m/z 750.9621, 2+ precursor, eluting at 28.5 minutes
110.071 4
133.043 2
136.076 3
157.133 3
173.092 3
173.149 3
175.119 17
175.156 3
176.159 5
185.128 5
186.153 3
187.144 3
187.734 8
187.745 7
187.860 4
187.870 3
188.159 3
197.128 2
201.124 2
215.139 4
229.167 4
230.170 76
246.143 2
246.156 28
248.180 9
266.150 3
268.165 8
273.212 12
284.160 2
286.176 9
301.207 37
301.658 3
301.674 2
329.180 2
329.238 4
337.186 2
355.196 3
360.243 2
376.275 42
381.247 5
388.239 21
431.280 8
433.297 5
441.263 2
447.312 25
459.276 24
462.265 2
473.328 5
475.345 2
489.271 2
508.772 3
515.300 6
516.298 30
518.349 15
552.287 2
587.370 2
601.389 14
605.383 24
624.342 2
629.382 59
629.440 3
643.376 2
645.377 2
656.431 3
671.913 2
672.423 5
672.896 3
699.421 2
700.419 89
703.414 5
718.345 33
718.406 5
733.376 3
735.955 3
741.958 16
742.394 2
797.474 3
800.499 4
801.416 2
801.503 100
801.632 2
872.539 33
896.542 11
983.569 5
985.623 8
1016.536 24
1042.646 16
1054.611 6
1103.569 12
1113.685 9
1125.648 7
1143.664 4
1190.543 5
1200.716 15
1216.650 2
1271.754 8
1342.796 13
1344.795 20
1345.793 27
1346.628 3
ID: (+229.16)-ASAGLAPVSAAK(+229.16) (prob. 0.99)
PTMs: a TMT 6/10/11-plex tag on the N-terminus and a TMT 6/10/11-plex tag on K12
Monoisotopic mass: 1499.9077 Da
Precursor error: +1.3 ppm
Bond coverage: 11 of 11
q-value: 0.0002
Protein match: Peptidyl-tRNA hydrolase (pth, A0A6P1ZK17)
Peak identities: 157.133 = int. LA-CO, 185.128 = int. LA, 197.128 = int. PV, 230.170 = intact tag, 266.150 = int. PVS-H2O, 268.165 = int. APV, 273.212 = a1, 284.160 = int. PVS, 301.207 = b1, 329.180 = int. SAGL, 355.196 = int. APVS, 360.243 = a2, 376.275 = y1, 381.247 = int. LAPV, 388.239 = b2, 431.280 = a3, 441.263 = b3-H2O, 447.312 = y2, 459.276 = b3, 516.298 = b4, 518.349 = y3, 587.370 = y4-H2O, 601.389 = a5, 605.383 = y4, 629.382 = b5, 672.423 = a6, 700.419 = b6, 741.958 = parent-H2O^2+, 797.474 = b7, 801.503 = y6, 872.539 = y7, 896.542 = b8, 983.569 = b9, 985.623 = y8, 1042.646 = y9, 1054.611 = b10, 1113.685 = y10, 1125.648 = b11, 1200.716 = y11

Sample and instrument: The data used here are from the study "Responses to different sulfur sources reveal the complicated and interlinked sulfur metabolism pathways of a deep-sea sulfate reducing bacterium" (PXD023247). The biological material was derived from Oceanidesulfovibrio marinus. Sample conditions: run type: fraction series; strain: CS1; material: cells. Enzyme used for proteolysis: trypsin. Mass spectrometer Q Exactive Plus, fragmentation HCD.